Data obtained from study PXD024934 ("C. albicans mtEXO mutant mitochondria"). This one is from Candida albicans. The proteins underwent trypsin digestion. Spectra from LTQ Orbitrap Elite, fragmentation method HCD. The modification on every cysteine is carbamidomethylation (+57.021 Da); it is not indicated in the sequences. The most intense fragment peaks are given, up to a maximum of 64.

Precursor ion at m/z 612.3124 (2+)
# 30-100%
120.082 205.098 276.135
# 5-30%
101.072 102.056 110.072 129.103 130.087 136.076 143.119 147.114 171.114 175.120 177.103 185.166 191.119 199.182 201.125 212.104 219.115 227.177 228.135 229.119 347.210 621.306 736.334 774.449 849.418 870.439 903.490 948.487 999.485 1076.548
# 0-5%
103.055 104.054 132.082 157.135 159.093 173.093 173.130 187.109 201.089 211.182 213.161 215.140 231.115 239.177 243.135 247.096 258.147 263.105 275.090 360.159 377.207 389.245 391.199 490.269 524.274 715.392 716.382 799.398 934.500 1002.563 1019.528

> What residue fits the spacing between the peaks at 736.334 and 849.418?
Measured gap 113.084 versus residue mass 113.084: a match to leucine or isoleucine (L/I).

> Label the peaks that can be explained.
104.054 is Imm-M, 120.082 is Imm-F, 143.119 is int. AV-CO, 171.114 is int. AV, 173.130 is int. VT-CO, 175.120 is y1, 177.103 is a2, 185.166 is int. VL-CO, 201.125 is int. VT, 205.098 is b2, 213.161 is int. VL, 228.135 is int. GAV, 229.119 is int. LD, 276.135 is b3, 360.159 is y6-NH3^2, 391.199 is y3, 490.269 is y4, 621.306 is y5, 736.334 is y6, 849.418 is y7, 948.487 is y8, 1019.528 is y9, 1076.548 is y10

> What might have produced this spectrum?
FGAVLDMVTDR
P(correct): 0.99

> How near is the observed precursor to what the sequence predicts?
Expected m/z 612.3081; deviation +7.1 ppm.

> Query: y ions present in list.
y1, y3, y4, y5, y6, y7, y8, y9 and y10.

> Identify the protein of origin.
CDP-diacylglycerol--inositol 3-phosphatidyltransferase (PIS1, Q59RA2), residues 86 to 96.